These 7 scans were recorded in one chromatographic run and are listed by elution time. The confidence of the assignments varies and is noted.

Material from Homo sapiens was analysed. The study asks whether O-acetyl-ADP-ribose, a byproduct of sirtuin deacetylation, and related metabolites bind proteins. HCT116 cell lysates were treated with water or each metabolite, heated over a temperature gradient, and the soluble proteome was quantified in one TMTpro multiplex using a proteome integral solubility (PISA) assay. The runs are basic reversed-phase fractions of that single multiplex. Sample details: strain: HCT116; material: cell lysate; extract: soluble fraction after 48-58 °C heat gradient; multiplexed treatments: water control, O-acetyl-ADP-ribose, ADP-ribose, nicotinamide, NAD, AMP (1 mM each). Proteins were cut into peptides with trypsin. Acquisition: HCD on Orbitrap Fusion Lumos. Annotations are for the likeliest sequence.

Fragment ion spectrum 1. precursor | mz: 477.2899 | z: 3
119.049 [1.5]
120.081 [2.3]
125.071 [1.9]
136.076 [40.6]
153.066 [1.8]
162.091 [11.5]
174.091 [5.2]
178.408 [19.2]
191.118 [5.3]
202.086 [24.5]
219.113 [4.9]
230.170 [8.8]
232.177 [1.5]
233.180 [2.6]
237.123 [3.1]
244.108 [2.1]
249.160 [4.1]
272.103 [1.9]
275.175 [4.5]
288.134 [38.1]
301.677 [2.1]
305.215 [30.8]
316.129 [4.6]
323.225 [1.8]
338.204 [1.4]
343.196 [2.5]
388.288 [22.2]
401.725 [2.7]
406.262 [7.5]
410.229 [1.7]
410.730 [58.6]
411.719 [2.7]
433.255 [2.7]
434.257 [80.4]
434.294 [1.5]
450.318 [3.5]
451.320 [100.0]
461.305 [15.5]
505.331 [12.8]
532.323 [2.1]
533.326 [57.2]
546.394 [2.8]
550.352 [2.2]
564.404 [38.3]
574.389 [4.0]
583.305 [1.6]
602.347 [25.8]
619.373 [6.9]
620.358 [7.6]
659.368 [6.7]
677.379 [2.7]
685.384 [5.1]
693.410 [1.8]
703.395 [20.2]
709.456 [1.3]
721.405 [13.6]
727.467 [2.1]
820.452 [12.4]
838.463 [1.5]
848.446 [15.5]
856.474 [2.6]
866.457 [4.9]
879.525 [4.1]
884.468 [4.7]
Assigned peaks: nothing assigned
First choice: not identified

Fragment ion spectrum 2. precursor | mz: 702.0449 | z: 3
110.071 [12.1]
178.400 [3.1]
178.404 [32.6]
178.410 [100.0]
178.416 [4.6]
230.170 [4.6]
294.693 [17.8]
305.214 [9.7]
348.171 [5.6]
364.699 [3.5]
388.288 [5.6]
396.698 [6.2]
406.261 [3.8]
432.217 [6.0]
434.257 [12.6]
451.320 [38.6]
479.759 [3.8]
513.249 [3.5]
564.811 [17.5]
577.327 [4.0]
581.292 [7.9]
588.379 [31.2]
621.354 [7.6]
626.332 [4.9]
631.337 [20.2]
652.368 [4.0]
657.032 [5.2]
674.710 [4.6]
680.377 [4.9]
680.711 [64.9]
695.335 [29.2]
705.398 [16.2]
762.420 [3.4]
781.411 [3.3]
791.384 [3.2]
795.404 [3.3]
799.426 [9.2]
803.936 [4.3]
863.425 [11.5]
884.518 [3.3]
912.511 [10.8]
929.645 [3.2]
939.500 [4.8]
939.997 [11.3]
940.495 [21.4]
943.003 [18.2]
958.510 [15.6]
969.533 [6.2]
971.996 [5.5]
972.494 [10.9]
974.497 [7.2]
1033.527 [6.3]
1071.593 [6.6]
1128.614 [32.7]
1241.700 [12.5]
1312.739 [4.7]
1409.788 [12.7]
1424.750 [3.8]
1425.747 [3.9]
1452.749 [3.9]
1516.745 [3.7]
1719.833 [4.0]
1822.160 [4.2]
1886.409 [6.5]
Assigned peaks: imm. H at 110.071, y2^2+ at 294.693, cleaved tag at 305.214, a1 at 406.261, b1 at 434.257, y1 at 451.320, y5^2+ at 479.759, y7^2+ at 564.811, b2 at 581.292, y2 at 588.379, y8^2+ at 621.354, b3-CH4SO at 631.337, precursor-CH4SO^3+ at 680.711, b3 at 695.335, y10^2+ at 705.398, y11^2+ at 762.420, b5-CH4SO at 799.426, b5 at 863.425, b6-CH4SO at 912.511, y5-H2O at 940.495, y5 at 958.510, b7-CH4SO at 969.533, b7 at 1033.527, y6 at 1071.593, y7 at 1128.614, y8 at 1241.700, y9 at 1312.739, y10 at 1409.788, b11-CH4SO at 1452.749, b11 at 1516.745
First choice: (tmtpro)-EM(ox)NPALGID(-h2o)C(cam)LHK(tmtpro)
How sure: 0.90
Other possibilities: none in contention

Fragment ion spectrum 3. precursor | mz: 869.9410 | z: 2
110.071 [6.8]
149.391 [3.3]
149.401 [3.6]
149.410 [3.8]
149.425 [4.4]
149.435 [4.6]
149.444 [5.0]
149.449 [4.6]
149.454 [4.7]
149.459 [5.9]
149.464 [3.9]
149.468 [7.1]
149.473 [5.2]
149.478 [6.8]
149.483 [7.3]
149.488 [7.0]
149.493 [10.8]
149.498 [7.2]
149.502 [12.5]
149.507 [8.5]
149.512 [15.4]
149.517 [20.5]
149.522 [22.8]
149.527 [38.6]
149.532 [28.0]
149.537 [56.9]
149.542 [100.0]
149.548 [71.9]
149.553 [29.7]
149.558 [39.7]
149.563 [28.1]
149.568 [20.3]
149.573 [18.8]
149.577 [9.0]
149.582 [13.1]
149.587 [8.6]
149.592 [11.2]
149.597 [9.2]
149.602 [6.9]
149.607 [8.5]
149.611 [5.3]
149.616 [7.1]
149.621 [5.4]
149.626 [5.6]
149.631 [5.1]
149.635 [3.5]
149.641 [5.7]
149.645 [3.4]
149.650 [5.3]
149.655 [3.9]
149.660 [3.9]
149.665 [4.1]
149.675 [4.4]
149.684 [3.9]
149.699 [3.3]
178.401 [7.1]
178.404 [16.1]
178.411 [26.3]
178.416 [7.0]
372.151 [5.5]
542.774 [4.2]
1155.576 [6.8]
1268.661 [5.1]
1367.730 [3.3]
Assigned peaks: nothing assigned
First choice: unidentified

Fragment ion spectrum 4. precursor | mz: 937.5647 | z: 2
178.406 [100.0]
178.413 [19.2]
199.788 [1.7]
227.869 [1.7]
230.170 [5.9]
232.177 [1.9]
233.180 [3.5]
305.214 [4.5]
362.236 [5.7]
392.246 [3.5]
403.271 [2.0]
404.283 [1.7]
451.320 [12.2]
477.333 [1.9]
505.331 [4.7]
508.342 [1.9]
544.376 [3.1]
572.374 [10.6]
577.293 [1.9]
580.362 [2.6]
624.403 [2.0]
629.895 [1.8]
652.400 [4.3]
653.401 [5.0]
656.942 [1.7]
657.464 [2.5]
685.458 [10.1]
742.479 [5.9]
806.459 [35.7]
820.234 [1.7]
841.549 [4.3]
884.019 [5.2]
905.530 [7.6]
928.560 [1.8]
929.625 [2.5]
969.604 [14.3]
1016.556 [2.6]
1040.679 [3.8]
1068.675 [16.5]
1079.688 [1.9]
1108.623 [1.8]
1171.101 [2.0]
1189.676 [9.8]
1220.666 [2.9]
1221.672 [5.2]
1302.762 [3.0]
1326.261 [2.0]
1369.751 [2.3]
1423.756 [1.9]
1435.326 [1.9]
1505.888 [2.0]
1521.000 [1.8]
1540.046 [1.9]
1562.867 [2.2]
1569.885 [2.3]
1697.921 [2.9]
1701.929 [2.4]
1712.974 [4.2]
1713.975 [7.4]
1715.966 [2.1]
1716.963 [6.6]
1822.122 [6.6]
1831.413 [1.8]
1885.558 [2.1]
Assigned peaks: cleaved tag at 305.214, b1 at 362.236, y1 at 451.320, a3 at 544.376, b3 at 572.374, y2 at 580.362, a4 at 657.464, b4 at 685.458, b5 at 742.479, y4 at 806.459, b6 at 841.549, y5 at 905.530, precursor-H2O^2+ at 928.560, b7 at 969.604, y6-NH3 at 1016.556, a8 at 1040.679, b8 at 1068.675, y8 at 1189.676, y9 at 1302.762
First choice: (tmtpro)-GPLIGVQVPEEK(tmtpro)
How sure: 0.99
Other possibilities: none in contention

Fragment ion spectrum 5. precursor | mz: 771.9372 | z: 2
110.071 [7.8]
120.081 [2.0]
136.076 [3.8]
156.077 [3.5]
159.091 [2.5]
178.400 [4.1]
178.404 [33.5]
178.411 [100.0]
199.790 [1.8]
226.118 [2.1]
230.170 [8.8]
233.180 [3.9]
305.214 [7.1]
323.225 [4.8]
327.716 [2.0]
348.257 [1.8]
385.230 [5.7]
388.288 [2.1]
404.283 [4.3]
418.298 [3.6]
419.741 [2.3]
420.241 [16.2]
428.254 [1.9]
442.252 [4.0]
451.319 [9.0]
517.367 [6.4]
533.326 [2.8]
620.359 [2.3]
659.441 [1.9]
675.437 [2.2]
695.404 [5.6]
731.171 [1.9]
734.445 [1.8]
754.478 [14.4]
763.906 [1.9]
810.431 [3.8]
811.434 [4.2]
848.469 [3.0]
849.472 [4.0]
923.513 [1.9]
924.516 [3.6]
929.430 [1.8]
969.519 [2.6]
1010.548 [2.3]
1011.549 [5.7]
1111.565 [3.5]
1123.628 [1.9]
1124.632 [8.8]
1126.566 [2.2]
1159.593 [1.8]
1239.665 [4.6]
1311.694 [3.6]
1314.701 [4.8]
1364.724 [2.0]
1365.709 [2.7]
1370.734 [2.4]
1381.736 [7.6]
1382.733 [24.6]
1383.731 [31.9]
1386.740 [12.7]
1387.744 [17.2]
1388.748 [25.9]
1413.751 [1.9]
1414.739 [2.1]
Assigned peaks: imm. F at 120.081, cleaved tag at 305.214, b1 at 420.241, y1 at 451.319, b2 at 533.326, b3 at 620.359, y3 at 695.404, y4 at 810.431, b5 at 848.469, y5 at 923.513, y6 at 1010.548, y7 at 1123.628
First choice: (tmtpro)-DLSLDD(-h2o)FK(tmtpro)
How sure: 0.40
Other possibilities: none in contention

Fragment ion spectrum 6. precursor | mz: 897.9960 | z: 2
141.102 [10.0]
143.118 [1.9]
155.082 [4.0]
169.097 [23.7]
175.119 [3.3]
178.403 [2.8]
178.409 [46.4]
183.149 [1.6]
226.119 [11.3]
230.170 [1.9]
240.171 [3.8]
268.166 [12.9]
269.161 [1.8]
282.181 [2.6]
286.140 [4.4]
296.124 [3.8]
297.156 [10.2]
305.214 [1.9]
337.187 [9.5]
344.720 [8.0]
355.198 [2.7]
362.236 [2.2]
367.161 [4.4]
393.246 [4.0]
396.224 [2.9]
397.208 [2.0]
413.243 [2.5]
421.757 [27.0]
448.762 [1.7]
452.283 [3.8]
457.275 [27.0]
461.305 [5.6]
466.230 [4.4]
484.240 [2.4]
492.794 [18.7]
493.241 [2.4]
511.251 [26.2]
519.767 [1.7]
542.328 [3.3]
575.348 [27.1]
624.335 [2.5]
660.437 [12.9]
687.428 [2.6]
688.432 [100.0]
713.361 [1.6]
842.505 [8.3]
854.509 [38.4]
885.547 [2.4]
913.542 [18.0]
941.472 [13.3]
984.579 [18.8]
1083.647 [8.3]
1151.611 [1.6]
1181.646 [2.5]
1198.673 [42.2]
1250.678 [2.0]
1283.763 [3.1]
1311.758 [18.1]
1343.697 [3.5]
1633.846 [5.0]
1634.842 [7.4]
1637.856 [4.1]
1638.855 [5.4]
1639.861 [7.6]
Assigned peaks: y1 at 175.119, cleaved tag at 305.214, b1 at 452.283, b3 at 713.361, y7 at 854.509, b5 at 941.472, b7 at 1151.611, b8 at 1250.678, y11 at 1343.697
First choice: (tmtpro)-FTC(cam)IDPIVLQER
How sure: 0.45
Other possibilities: none in contention

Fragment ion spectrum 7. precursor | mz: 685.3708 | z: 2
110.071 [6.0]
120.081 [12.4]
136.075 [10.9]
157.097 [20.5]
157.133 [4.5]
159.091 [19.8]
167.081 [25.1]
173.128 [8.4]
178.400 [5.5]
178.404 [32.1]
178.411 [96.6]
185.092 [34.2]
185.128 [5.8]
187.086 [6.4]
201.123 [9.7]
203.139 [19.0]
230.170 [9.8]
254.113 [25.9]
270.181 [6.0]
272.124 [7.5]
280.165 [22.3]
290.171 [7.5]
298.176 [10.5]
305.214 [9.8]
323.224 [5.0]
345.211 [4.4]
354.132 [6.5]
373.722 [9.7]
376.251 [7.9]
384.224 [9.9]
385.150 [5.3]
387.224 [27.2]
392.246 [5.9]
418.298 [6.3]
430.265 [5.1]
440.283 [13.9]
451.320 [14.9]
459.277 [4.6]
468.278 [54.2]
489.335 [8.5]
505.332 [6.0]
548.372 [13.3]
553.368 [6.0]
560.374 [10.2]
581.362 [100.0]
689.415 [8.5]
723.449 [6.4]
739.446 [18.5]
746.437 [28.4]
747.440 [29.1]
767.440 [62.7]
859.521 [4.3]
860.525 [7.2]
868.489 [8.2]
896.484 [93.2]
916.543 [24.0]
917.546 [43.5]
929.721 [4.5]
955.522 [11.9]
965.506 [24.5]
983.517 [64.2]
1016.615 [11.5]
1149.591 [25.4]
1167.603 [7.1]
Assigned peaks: imm. Y at 136.075, SP-CO internal at 157.097, imm. W at 159.091, SP-H2O internal at 167.081, SL-CO internal at 173.128, SP internal at 185.092, y2-H2O at 185.128, SL internal at 201.123, y2 at 203.139, SPS-H2O internal at 254.113, SPS internal at 272.124, PSL-H2O internal at 280.165, y3 at 290.171, PSL internal at 298.176, cleaved tag at 305.214, y4 at 387.224, a1 at 440.283, b1 at 468.278, a2 at 553.368, b2 at 581.362, a3 at 739.446, b3 at 767.440, a4 at 868.489, b4 at 896.484, a5 at 955.522, b5-H2O at 965.506, b5 at 983.517, b7-H2O at 1149.591, b7 at 1167.603
First choice: (tmtpro)-YLWESPSLA
How sure: 0.99
Other possibilities: none in contention